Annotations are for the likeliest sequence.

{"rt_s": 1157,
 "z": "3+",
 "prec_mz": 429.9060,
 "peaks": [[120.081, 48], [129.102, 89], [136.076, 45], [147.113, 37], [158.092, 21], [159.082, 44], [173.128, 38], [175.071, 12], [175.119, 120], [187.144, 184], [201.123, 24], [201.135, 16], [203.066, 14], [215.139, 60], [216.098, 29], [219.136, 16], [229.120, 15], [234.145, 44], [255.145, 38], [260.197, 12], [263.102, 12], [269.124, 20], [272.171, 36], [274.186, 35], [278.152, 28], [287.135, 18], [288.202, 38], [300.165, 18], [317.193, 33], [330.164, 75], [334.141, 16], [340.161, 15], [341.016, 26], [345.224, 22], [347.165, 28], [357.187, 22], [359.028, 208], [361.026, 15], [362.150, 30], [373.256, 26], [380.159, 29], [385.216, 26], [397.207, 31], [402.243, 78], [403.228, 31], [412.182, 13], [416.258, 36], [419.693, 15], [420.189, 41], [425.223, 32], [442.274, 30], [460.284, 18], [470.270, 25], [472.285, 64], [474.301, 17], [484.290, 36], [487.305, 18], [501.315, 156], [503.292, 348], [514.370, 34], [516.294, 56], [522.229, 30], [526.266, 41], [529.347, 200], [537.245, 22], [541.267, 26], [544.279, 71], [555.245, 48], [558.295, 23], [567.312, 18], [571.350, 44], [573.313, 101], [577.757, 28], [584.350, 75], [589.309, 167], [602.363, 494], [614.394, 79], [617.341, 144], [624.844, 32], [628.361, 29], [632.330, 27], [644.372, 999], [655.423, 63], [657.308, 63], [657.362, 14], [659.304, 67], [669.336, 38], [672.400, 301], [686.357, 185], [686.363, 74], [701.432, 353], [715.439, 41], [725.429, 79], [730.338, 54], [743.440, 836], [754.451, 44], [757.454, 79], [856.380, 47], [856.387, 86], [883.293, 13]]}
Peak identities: y1 +R 175.119 | y2 +I 288.202 | y3 +N 402.243 | y4 +T 503.292 | y5 +V 602.363 | y6 +L 715.439 | b3 +GTQ 287.135 | b7 686.357 | y1-NH3 158.092 | y3-NH3 385.216 | y5-H2O 584.350 | b3-H2O 269.124 | b4-H2O 340.161 | b6-H2O 555.245
Best candidate: GTQANTLVTNIR (99%)
Elemental formula: C53H94N18O19 | Calculated monoisotopic mass: 1286.6943 Da | Precursor error: +1.5 ppm | Intensity explained: 19% | Source protein: Elongation factor Tu, chloroplastic (CHLRE_12g516200v5, A8JHX9) | Residues: 815-826

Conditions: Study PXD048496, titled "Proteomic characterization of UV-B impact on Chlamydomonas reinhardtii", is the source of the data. Sample organism: Chlamydomonas reinhardtii. Peptides were generated by digestion with trypsin. Measurements were performed with Q Exactive HF as the instrument.